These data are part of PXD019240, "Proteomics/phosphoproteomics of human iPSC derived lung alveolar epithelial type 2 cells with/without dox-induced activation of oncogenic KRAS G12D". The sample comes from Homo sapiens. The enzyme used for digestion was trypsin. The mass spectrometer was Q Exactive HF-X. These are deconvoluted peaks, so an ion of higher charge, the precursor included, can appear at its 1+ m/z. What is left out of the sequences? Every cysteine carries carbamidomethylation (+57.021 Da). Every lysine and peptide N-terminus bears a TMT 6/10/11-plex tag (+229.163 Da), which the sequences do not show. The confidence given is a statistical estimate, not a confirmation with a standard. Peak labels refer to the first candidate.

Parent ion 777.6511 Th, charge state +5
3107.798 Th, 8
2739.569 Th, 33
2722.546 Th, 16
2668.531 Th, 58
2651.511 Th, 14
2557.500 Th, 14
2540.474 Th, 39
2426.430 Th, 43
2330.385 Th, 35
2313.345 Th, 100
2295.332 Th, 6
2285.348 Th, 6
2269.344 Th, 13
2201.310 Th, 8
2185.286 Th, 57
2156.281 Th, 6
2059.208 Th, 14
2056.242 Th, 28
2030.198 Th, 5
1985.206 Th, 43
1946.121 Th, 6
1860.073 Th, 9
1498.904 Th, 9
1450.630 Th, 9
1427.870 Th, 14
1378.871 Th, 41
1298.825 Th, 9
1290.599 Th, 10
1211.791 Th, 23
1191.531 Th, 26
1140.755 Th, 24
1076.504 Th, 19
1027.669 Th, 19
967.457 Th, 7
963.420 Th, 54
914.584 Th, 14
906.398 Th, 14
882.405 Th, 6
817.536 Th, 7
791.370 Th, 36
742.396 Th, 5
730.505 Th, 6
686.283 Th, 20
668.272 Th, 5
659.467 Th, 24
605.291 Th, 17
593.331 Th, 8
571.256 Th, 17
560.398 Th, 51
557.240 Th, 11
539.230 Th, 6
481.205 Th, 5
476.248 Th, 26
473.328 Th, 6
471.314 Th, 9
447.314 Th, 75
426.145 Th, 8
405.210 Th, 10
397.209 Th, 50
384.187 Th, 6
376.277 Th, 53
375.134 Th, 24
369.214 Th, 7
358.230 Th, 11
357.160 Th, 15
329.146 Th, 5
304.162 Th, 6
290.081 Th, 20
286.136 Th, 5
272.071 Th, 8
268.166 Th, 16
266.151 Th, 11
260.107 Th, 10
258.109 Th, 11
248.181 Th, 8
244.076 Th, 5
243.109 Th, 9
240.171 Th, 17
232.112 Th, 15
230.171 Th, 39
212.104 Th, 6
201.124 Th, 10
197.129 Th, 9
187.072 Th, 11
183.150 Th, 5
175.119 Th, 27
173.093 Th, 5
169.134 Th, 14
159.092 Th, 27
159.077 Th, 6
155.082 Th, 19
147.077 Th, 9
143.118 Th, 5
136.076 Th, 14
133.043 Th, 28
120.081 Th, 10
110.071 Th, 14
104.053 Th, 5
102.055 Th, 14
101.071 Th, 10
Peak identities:
- y1 +K, 376.277
- y2 +A, 447.314
- y3 +L, 560.398
- y4 +V, 659.467
- y5 +A, 730.505
- y6 +S, 817.536
- b4, 914.584
- b5 +I, 1027.669
- b6 +L, 1140.755
- b7 +A, 1211.791
- b8 +S, 1298.825
- b9 +E, 1427.870
- b10 +A, 1498.904
- b12 +EK, 1985.206
- b13 +A, 2056.242
- b14 +E, 2185.286
- b15 +Q, 2313.345
- b16 +I, 2426.430
- b17 +N, 2540.474
- b18 +Q, 2668.531
- b19 +A, 2739.569
- b15-H2O, 2295.332
- b18-NH3, 2651.511
- b19-NH3, 2722.546
- a15, 2285.348
- AS internal, 159.077
- GE internal, 187.072
- NQ internal, 243.109
- EQ internal, 258.109
- AEQ internal, 329.146
- imm. Q, 101.071
- imm. E, 102.055
- whole tag, 230.171
Candidates:
- KQAQILASEAEKAEQINQAAGEASAVLAK (confidence 0.60)
- QKAQILASEAEKAEQINQAAGEASAVLAK (confidence 0.40)
These differ by one swap of neighbours.
Measured neutral mass: 3883.219 Da